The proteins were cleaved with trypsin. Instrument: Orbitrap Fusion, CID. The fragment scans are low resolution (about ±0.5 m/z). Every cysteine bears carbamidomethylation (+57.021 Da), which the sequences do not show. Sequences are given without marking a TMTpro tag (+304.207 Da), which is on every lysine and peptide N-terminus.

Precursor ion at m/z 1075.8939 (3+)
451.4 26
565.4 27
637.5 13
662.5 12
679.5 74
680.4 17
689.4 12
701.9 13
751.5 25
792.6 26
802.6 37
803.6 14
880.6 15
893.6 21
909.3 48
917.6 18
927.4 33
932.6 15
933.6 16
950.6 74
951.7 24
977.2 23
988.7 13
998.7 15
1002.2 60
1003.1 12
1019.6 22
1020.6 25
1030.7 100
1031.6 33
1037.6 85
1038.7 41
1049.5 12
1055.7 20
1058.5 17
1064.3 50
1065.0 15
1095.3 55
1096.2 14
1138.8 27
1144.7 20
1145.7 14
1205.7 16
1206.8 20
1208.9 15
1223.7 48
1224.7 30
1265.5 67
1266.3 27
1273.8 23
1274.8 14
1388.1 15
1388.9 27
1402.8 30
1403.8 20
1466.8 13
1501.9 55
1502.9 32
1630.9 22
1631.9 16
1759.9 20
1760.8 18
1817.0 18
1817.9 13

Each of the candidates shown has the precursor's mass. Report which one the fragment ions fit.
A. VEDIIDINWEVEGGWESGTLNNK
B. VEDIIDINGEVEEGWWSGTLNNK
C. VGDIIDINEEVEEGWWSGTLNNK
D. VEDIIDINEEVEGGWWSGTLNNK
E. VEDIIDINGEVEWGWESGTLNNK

Option C: VGDIIDINEEVEEGWWSGTLNNK. b and y ions matched: 12 for A, 16 for B, 21 for C, 11 for D and 13 for E.

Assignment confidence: secure
Fragment assignments:
- 451.4: y1
- 565.4: y2
- 679.5: y3
- 792.6: y4
- 893.6: y5
- 950.6: y6
- 1037.6: y7
- 1223.7: y8
- 1466.8: y10
- 977.2: y14(2+)
- 689.4: b4
- 802.6: b5
- 917.6: b6
- 1030.7: b7
- 1144.7: b8
- 1273.8: b9
- 637.5: b9(2+)
- 1402.8: b10
- 1501.9: b11
- 751.5: b11(2+)
- 1630.9: b12
- 1759.9: b13
- 880.6: b13(2+)
- 1817.0: b14
- 909.3: b14(2+)
- 1002.2: b15(2+)
- 1095.3: b16(2+)
- 1138.8: b17(2+)
- 1388.1: b22(2+)
- 662.5: y3-NH3
- 932.6: y6-H2O
- 933.6: y6-NH3
- 1019.6: y7-H2O
- 1020.6: y7-NH3
- 1205.7: y8-H2O
- 1206.8: y8-NH3
- 1208.9: b19-H2O(2+)
- 1265.5: b20-H2O(2+)
- 680.4: y3 13C
- 803.6: b5 13C
- 951.7: y6 13C
- 1031.6: b7 13C
- 1038.7: y7 13C
- 1145.7: b8 13C
- 1224.7: y8 13C
- 1274.8: b9 13C
- 1403.8: b10 13C
- 1502.9: b11 13C
- 1631.9: b12 13C
- 1760.8: b13 13C
- 1817.9: b14 13C